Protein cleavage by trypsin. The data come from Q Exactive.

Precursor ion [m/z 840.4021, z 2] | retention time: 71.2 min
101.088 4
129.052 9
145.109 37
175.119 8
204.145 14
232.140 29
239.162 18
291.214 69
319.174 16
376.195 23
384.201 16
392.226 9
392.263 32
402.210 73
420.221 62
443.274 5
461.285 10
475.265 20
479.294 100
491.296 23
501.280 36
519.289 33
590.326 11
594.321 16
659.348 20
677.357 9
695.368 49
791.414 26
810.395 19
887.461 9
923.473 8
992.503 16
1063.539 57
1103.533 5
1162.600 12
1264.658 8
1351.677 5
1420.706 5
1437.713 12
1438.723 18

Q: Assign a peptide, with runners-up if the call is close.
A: (itraq4)-SSTVAS(ph)LDTDSTK(itraq4) (near certain)

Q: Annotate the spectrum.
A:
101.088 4 ?
129.052 9 ?
145.109 37 whole tag
175.119 8 ?
204.145 14 a1
232.140 29 b1
239.162 18 ?
291.214 69 y1
319.174 16 b2
376.195 23 ?
384.201 16 ?
392.226 9 a3
392.263 32 y2
402.210 73 b3-H2O
420.221 62 b3
443.274 5 ?
461.285 10 y3-H2O
475.265 20 ?
479.294 100 y3
491.296 23 a4
501.280 36 b4-H2O
519.289 33 b4
590.326 11 b5
594.321 16 y4
659.348 20 b6-H3PO4
677.357 9 y5-H2O
695.368 49 y5
791.414 26 precursor-H3PO4 2+
810.395 19 y6
887.461 9 b8-H3PO4
923.473 8 y7
992.503 16 y8-H3PO4
1063.539 57 y9-H3PO4
1103.533 5 b10-H3PO4
1162.600 12 y10-H3PO4
1264.658 8 ?
1351.677 5 ?
1420.706 5 ?
1437.713 12 ?
1438.723 18 ?